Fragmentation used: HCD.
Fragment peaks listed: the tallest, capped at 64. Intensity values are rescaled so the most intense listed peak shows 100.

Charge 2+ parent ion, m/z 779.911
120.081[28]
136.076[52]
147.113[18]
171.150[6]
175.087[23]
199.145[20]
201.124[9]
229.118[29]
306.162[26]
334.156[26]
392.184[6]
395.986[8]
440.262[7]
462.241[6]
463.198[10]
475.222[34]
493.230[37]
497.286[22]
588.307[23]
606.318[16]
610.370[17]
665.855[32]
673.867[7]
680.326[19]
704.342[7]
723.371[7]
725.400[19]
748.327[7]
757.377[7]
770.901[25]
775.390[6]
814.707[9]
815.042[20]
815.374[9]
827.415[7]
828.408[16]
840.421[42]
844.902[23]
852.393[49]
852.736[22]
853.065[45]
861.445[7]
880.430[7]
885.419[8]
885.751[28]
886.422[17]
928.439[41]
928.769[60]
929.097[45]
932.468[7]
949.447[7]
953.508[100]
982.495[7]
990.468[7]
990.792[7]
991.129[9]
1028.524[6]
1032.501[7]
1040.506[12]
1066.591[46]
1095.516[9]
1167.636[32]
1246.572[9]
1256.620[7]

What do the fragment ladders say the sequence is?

The precursor at m/z 779.911, charge 2+, has a neutral mass of 1557.807 Da.

Take water plus a proton (19.018) as the start and read the y series from the C-terminus:
y1 147.113: +128.095 = K
y 440.262: +293.149 = a gap that fits H + R (order open)
y 497.286: +57.024 = G
y 610.370: +113.084 = L/I
y 725.400: +115.030 = D
y 840.421: +115.021 = D
y 953.508: +113.087 = L/I
y 1066.591: +113.083 = L/I
y 1167.636: +101.045 = T
Final y -> MH+: 391.18 = a stretch that the mass alone does not identify

b ions read from the N-terminal end; the starting point is a proton (1.007):
b2 229.118: +228.111 = a gap that fits D + L/I, or E + V, or M + P (order open)
b3 392.184: +163.066 = Y
b4 493.230: +101.046 = T
b5 606.318: +113.088 = L/I
b 949.447: +343.129 = a stretch that the mass alone does not identify
b 1256.620: +307.173 = a stretch that the mass alone does not identify
Step from the last b ion to MH+ less water: 284.18 = a gap that fits K + R (order open)

Joining the ladders at b 1256.620 and y 440.262: 137.06 = H
Joining the ladders at b 1256.620 and y 147.113: 156.09 = a gap that fits R, or G + V (order open)

Putting the steps together: <228.111>YTLLDDLGH<156.09>K. This is not a full sequence. I and L are not distinguished.

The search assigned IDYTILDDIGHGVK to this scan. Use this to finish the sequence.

ID weighs 228.111, for the gap of 228.111.
GV weighs 156.090, for the gap of 156.09.
Its calculated mass is 1557.804 Da, and the precursor gives 1557.807.

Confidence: confident, 99%
Explained peaks: immonium Y = 136.076, y1 = 147.113, a2 = 201.124, b2 = 229.118, b3 = 392.184, y4 = 440.262, b4-H2O = 475.222, b4 = 493.230, y5 = 497.286, b5-H2O = 588.307, b5 = 606.318, y6 = 610.370, y12²⁺ = 665.855, y13²⁺ = 723.371, y7 = 725.400, p-H2O²⁺ = 770.901, y8 = 840.421, b8 = 949.447, y9 = 953.508, y10 = 1066.591, y11 = 1167.636, b11 = 1256.620